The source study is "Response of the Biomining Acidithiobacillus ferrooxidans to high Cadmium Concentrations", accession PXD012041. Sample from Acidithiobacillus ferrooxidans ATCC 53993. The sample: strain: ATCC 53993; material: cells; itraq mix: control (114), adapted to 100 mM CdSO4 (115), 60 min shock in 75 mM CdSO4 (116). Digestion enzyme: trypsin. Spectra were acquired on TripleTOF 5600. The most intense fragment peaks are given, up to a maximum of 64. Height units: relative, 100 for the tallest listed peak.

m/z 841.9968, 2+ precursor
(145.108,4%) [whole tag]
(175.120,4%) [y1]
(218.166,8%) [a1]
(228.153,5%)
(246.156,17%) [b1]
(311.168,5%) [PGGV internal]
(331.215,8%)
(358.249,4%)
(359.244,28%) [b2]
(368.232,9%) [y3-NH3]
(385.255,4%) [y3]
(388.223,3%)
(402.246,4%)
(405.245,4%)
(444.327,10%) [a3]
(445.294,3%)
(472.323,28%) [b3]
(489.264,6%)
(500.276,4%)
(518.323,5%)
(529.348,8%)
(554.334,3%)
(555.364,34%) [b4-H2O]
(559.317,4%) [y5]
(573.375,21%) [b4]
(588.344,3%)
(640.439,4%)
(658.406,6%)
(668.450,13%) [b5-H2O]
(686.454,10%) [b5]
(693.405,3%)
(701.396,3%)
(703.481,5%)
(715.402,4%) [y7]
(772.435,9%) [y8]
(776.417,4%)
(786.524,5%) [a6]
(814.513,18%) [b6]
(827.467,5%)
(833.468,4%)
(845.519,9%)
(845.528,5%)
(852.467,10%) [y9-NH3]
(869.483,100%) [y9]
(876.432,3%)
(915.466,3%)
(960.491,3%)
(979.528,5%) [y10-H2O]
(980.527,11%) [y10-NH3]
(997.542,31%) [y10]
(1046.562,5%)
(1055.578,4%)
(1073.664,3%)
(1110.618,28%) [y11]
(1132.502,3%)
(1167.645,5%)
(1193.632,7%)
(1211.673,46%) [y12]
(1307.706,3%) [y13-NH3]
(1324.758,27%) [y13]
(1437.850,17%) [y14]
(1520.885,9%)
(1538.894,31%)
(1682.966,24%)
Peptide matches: {"(+144.10)-TLLTLQPGGVSSPIR": 0.80, "(+144.10)-TLITLQPGGVSSPIR": 0.20}
The I/L forms fit the peaks equally well.
Observed mass: 1681.979 Da